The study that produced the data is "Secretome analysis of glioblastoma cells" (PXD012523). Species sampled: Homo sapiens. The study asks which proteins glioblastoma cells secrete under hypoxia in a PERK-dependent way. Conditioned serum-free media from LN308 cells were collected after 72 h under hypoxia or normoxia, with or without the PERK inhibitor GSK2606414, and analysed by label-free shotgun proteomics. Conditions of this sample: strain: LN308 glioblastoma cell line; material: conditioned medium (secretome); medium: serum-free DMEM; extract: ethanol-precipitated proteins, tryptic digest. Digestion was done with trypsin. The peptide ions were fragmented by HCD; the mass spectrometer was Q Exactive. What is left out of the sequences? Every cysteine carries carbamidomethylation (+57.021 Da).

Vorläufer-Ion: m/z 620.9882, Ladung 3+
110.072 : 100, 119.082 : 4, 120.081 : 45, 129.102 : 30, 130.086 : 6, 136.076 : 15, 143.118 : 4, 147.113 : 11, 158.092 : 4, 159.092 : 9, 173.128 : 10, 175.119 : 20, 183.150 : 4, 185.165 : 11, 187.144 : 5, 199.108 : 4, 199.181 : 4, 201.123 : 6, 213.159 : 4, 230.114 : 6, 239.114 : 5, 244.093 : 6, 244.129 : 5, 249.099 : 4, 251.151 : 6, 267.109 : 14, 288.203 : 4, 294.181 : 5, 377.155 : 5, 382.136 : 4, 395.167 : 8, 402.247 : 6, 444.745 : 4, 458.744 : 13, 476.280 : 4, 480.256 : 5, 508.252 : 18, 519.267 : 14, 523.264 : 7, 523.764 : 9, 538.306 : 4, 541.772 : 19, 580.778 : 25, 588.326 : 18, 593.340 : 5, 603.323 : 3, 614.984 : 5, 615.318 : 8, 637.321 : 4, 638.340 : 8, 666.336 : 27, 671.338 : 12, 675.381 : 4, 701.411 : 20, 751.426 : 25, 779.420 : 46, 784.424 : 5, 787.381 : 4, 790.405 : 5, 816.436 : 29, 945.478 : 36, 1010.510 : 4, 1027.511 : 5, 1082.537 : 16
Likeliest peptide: RFNTFIHEDIWNIR (firm, 99%)
PTMs: none
Calculated mass: 1859.9431 Da
Mass error: -0.2 ppm
Cleavages seen: 10 of 13
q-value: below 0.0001
Source protein: Ribonuclease 4 (RNASE4, P34096)
Species: Homo sapiens
Neutral mass: 1859.943 Da
Residues the ladder does not order: R1-T4
Peak identities:
110.072 : 100 <imm H>, 119.082 : 4 <n/a>, 120.081 : 45 <imm F>, 129.102 : 30 <n/a>, 130.086 : 6 <n/a>, 136.076 : 15 <n/a>, 143.118 : 4 <n/a>, 147.113 : 11 <n/a>, 158.092 : 4 <y(1)-NH3>, 159.092 : 9 <imm W>, 173.128 : 10 <n/a>, 175.119 : 20 <y(1)>, 183.150 : 4 <n/a>, 185.165 : 11 <n/a>, 187.144 : 5 <n/a>, 199.108 : 4 <n/a>, 199.181 : 4 <n/a>, 201.123 : 6 <n/a>, 213.159 : 4 <n/a>, 230.114 : 6 <n/a>, 239.114 : 5 <internal-HE-CO>, 244.093 : 6 <n/a>, 244.129 : 5 <n/a>, 249.099 : 4 <internal-HE-H2O>, 251.151 : 6 <internal-IH>, 267.109 : 14 <internal-HE>, 288.203 : 4 <y(2)>, 294.181 : 5 <n/a>, 377.155 : 5 <n/a>, 382.136 : 4 <internal-HED>, 395.167 : 8 <n/a>, 402.247 : 6 <y(3)>, 444.745 : 4 <n/a>, 458.744 : 13 <b(7)(2+)>, 476.280 : 4 <n/a>, 480.256 : 5 <n/a>, 508.252 : 18 <n/a>, 519.267 : 14 <b(4)>, 523.264 : 7 <b(8)(2+)>, 523.764 : 9 <b(8)(2+) isotope>, 538.306 : 4 <n/a>, 541.772 : 19 <y(8)(2+)>, 580.778 : 25 <b(9)(2+)>, 588.326 : 18 <y(4)>, 593.340 : 5 <n/a>, 603.323 : 3 <n/a>, 614.984 : 5 <parent-H2O(3+)>, 615.318 : 8 <parent-NH3(3+)>, 637.321 : 4 <b(10)(2+)>, 638.340 : 8 <a(5)>, 666.336 : 27 <b(5)>, 671.338 : 12 <n/a>, 675.381 : 4 <n/a>, 701.411 : 20 <y(5)>, 751.426 : 25 <a(6)>, 779.420 : 46 <b(6)>, 784.424 : 5 <n/a>, 787.381 : 4 <b(12)(2+)>, 790.405 : 5 <n/a>, 816.436 : 29 <y(6)>, 945.478 : 36 <y(7)>, 1010.510 : 4 <n/a>, 1027.511 : 5 <b(8)-H2O>, 1082.537 : 16 <y(8)>